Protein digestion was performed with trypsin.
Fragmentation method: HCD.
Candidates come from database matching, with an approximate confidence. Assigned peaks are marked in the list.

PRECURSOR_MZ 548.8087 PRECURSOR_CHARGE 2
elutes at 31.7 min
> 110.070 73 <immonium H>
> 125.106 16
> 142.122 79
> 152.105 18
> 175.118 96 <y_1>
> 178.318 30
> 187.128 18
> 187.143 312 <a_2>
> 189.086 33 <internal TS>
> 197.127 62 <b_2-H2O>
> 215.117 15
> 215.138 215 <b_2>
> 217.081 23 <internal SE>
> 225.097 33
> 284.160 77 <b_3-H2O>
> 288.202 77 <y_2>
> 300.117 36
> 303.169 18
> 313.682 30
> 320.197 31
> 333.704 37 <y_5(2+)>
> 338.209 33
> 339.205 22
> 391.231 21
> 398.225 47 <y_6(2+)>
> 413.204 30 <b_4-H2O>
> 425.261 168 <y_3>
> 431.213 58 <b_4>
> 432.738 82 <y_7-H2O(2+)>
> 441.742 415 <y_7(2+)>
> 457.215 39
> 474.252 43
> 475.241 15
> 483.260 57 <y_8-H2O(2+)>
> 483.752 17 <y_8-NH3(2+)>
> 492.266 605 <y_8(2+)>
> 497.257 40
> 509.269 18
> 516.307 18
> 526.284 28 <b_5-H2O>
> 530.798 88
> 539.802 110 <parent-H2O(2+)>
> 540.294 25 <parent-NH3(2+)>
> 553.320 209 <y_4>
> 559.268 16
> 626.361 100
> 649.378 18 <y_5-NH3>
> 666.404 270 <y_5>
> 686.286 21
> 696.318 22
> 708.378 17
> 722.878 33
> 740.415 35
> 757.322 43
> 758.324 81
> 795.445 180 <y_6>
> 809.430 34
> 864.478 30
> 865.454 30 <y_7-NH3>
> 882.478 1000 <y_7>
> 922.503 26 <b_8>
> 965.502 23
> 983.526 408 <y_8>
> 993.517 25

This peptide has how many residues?
Residues: 9.

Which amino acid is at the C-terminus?
Arginine, i.e. R.

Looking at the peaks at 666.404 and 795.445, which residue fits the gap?
It works out to 129.041, which fits glutamate (E) (residue mass 129.043).

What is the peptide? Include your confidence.
  ITSELQHLR - almost certain

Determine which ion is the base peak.
At m/z 882.478 the ion is y_7, which denotes the last 7 residues (SELQHLR), charge 1+.